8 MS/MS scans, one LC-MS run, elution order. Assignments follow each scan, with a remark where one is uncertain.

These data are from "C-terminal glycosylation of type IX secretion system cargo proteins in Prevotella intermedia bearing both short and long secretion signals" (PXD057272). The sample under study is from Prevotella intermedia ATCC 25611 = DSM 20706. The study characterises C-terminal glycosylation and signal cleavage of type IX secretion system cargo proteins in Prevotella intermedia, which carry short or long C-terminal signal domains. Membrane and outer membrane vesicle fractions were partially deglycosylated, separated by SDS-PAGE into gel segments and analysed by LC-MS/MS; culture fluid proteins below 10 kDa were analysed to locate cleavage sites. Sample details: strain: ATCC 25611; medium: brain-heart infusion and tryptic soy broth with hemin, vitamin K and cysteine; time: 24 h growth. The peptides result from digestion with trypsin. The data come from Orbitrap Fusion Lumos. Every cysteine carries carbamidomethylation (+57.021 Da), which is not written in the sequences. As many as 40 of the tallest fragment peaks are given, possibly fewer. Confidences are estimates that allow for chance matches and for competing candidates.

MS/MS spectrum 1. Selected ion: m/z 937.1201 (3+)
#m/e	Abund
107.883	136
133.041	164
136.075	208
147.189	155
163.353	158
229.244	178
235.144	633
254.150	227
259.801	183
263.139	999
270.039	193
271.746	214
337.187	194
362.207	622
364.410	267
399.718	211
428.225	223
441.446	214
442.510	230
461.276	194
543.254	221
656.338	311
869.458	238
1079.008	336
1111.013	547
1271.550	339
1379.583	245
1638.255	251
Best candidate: YVVVQPGVVEGM(ox)KHPDTGEDLN(deam)GSHK, weak, 45%; else YVVVQP(ox)GVVEGMKHPDTGEDLN(deam)GSHK, weak, 40%
Peak assignments under the best match: [(136.08, "imm(Y)"), (235.14, "a2"), (254.15, "PGV internal"), (263.14, "b2"), (362.21, "b3"), (428.23, "y4"), (461.28, "b4"), (543.25, "y5"), (656.34, "y6"), (1079.01, "y21-CH4SO^2"), (1111.01, "y21^2")]

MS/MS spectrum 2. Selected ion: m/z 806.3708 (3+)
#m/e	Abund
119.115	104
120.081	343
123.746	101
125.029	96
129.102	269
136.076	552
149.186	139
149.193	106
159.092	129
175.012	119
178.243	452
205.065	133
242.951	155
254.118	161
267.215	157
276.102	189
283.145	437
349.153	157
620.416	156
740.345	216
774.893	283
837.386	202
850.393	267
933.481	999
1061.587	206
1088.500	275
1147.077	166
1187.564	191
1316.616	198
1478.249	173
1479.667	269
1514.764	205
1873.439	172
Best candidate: FYQGTNNIYEVTHSTTE(me)GGER, very weak, 20%; else FYQGTNNIYEVTHSTTEGGE(me)R, very weak, 20%
Peak assignments under the best match: [(120.08, "imm(F)"), (136.08, "imm(Y)"), (283.15, "a2"), (349.15, "YQG internal"), (740.35, "y13^2"), (850.39, "y8"), (1088.50, "y10"), (1187.56, "y11"), (1316.62, "y12"), (1479.67, "y13")]

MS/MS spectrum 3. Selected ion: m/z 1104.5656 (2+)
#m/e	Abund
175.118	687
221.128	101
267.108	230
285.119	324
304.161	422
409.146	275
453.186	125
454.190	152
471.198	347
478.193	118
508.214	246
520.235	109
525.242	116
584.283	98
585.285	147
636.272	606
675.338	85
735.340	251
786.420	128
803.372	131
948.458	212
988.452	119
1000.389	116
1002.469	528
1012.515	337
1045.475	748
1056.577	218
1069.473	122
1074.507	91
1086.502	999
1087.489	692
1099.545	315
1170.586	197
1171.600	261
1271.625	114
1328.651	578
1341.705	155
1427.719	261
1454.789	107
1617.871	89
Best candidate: TFDNIYIGIN(deam)GGVATKTTGHK, strong, 90%
Peak assignments: [(221.13, "a2"), (478.19, "b4"), (1056.58, "y11"), (1171.60, "y12"), (1341.71, "y14"), (1454.79, "y15"), (1617.87, "y16")]

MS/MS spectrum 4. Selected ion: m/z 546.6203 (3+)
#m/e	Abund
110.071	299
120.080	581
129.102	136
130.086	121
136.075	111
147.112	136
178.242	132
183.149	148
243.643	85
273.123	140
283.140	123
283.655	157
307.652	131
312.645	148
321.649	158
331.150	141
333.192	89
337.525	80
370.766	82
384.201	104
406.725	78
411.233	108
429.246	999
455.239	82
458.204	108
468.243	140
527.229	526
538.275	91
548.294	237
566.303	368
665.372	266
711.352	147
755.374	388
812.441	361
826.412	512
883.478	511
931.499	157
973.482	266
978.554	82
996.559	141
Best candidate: M(ox)NTIS(-h2o)PLAFVHPNAK, weak, 50%; else M(ox)NT(-h2o)ISPLAFVHPNAK, weak, 40%
Peak assignments under the best match: [(110.07, "imm(H)"), (120.08, "imm(F)"), (129.10, "y1-H2O"), (130.09, "y1-NH3"), (147.11, "y1"), (283.14, "PNA internal"), (283.66, "y5^2"), (333.19, "y6^2"), (384.20, "FVH internal"), (406.73, "y7^2"), (411.23, "y4-H2O"), (429.25, "y4"), (455.24, "AFVH internal"), (458.20, "b4-H2O"), (527.23, "b5-H2O"), (566.30, "y5"), (665.37, "y6"), (755.37, "b7"), (812.44, "y7"), (826.41, "b8"), (883.48, "y8"), (973.48, "b9"), (996.56, "y9")]

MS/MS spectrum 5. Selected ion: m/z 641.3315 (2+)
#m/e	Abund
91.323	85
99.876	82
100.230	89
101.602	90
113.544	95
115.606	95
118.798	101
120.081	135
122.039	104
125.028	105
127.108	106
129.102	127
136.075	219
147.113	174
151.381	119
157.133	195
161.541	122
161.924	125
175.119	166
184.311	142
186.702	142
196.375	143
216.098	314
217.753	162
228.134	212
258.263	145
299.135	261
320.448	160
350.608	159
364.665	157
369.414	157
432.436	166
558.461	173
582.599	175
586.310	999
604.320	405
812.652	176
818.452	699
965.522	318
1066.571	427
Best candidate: TNTFTLW(ox)NLR, moderate, 70%
Peak assignments: [(120.08, "imm(F)"), (175.12, "y1"), (216.10, "b2"), (299.14, "b3-H2O"), (586.31, "y4-H2O"), (604.32, "y4"), (818.45, "y6"), (965.52, "y7"), (1066.57, "y8")]

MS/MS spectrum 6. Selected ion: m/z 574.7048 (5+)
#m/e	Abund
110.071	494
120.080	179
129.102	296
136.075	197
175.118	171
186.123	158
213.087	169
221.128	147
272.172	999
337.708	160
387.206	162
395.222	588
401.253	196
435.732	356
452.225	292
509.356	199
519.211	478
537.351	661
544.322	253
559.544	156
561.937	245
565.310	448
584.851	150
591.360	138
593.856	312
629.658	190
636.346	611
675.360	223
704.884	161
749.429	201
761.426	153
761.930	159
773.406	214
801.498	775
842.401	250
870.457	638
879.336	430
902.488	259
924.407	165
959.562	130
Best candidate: (+26)-RAGLLHDIGKVPDEETELPHALYGGR, very weak, 30%
Peak assignments: [(110.07, "imm(H)"), (136.08, "imm(Y)"), (175.12, "y1"), (186.12, "GK internal"), (213.09, "PD internal"), (337.71, "b6^2"), (387.21, "y7^2"), (395.22, "b7^2"), (435.73, "y8^2"), (452.23, "y4"), (509.36, "a5"), (537.35, "b5"), (544.32, "b10^2"), (561.94, "y15^3"), (565.31, "y5"), (584.85, "b11-H2O^2"), (593.86, "b11^2"), (629.66, "b17^3"), (636.35, "y6"), (773.41, "y7"), (842.40, "y15^2"), (870.46, "y8")]

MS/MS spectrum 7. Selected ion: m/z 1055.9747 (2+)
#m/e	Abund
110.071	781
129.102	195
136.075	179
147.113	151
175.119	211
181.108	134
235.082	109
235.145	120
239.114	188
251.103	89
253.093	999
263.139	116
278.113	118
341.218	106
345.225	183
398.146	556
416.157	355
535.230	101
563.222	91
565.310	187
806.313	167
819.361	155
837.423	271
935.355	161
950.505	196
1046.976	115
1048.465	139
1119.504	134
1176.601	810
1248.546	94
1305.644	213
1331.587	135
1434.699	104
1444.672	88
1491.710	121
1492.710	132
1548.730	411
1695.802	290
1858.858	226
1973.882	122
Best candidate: no peptide assigned

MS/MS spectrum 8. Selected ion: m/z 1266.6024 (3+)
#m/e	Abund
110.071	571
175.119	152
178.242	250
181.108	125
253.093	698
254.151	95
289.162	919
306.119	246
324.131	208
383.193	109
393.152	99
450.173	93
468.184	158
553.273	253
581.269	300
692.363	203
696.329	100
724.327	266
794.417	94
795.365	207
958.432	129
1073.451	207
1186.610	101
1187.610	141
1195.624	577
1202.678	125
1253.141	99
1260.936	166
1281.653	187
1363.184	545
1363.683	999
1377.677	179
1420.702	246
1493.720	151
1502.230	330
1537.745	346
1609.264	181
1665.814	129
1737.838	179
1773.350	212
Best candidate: HDASGLE(me)AYDYGDNTSTGLGLLRPFLSGSNALSDNR, weak, 40%
Peak assignments: [(110.07, "imm(H)"), (175.12, "y1"), (253.09, "b2"), (289.16, "y2"), (306.12, "b3-H2O"), (324.13, "b3"), (393.15, "b4-H2O"), (450.17, "b5-H2O"), (468.18, "b5"), (553.27, "a6"), (581.27, "b6"), (696.33, "a7"), (724.33, "b7"), (795.37, "b8"), (958.43, "b9"), (1073.45, "b10"), (1186.61, "y23-H2O^2"), (1195.62, "y23^2"), (1253.14, "y24^2"), (1260.94, "prec-NH3^3"), (1281.65, "y25^2"), (1363.18, "y26^2"), (1363.68, "y26^2 M+1"), (1377.68, "y13"), (1420.70, "y27^2"), (1493.72, "y28-NH3^2"), (1502.23, "y28^2"), (1537.75, "y29^2"), (1609.26, "y30^2"), (1665.81, "y31^2"), (1737.84, "y33^2"), (1773.35, "y34^2")]